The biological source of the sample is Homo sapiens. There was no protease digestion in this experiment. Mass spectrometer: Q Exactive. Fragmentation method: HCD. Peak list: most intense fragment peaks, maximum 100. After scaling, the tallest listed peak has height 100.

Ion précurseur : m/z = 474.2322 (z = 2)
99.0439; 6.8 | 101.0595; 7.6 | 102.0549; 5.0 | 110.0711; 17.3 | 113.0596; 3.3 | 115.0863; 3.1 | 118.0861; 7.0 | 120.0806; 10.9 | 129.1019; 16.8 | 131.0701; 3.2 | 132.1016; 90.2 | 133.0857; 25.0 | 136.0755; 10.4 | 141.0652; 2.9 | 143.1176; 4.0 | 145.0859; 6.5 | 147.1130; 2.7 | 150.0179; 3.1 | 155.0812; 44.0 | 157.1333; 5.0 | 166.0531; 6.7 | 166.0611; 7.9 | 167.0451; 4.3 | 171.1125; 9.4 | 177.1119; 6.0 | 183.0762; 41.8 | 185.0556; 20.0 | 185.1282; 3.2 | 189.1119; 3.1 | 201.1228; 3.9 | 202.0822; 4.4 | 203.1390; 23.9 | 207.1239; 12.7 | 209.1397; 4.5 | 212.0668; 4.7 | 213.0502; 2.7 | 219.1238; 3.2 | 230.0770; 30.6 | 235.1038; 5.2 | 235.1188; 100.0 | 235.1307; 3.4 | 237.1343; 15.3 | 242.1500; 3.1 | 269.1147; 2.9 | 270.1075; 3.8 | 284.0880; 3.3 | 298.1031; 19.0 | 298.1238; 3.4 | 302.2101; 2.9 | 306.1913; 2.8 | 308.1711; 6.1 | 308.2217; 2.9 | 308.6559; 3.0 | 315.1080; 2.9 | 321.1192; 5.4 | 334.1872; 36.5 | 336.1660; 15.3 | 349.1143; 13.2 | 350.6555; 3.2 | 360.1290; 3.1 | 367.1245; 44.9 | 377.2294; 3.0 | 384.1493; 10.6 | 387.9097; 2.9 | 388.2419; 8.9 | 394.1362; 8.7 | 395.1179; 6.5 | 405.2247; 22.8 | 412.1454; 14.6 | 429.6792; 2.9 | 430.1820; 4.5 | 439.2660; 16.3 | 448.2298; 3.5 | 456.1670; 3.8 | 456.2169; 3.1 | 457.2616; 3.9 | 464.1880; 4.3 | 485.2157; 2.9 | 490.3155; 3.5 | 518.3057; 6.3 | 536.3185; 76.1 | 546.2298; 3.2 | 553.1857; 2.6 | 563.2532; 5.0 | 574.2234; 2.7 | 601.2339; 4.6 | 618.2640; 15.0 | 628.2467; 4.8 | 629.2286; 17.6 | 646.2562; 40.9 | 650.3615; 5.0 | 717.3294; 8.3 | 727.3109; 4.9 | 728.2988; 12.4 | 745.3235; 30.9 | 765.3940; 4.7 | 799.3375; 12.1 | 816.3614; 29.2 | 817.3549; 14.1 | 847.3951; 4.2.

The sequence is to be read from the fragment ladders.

The precursor appears at m/z 474.2322 with charge 2+; its neutral mass is 946.450 Da.

y series, C-terminal end first, starting from the mass of water plus a proton (19.018):
y1 132.1016: +113.0838 = L/I
y2 203.1390: +71.0374 = A
y3 302.2101: +99.0711 = V
y4 439.2660: +137.0559 = H
y5 536.3185: +97.0525 = P
y6 650.3615: +114.0430 = N
y7 765.3940: +115.0325 = D
The gap from the last y ion to the whole peptide (MH+) is 182.06, which corresponds to residues not identified by this step

b fragments, read from the N-terminus, starting with one proton (1.007):
b 183.0762: +182.0689 = residues not identified by this step
b 298.1031: +115.0269 = D
b 412.1454: +114.0423 = N
b 646.2562: +234.1108 = tentatively A + Y, or F + S, or H + P, order unknown
b 745.3235: +99.0673 = V
b 816.3614: +71.0379 = A
MH+ minus water minus the last b ion: 113.09 = L/I

What the steps support is <182.0689>DNPHVAL; they leave the rest open. L stands for leucine or isoleucine, which have the same mass.

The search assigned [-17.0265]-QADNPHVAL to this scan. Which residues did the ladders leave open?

[-17.0265]-QA weighs 182.069, for the gap of 182.0689.
Its calculated mass is 946.451 Da, and the precursor gives 946.450.

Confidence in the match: 99%
Peak assignments: 110.0711 -> immonium H | 132.1016 -> y1 | 143.1176 -> VA-CO internal | 155.0812 -> a2 | 171.1125 -> VA internal | 183.0762 -> b2 | 185.1282 -> y2-H2O | 202.0822 -> DN-CO internal | 203.1390 -> y2 | 207.1239 -> PH-CO internal | 209.1397 -> HV-CO internal | 230.0770 -> DN internal | 235.1188 -> PH internal | 237.1343 -> HV internal | 270.1075 -> a3 | 298.1031 -> b3 | 302.2101 -> y3 | 308.1711 -> HVA internal | 334.1872 -> PHV internal | 384.1493 -> a4 | 394.1362 -> b4-H2O | 395.1179 -> b4-NH3 | 405.2247 -> PHVA internal | 412.1454 -> b4 | 439.2660 -> y4 | 448.2298 -> NPHV internal | 464.1880 -> DNPH internal | 536.3185 -> y5 | 618.2640 -> a6 | 628.2467 -> b6-H2O | 629.2286 -> b6-NH3 | 646.2562 -> b6 | 650.3615 -> y6 | 717.3294 -> a7 | 727.3109 -> b7-H2O | 728.2988 -> b7-NH3 | 745.3235 -> b7 | 765.3940 -> y7 | 799.3375 -> b8-NH3 | 816.3614 -> b8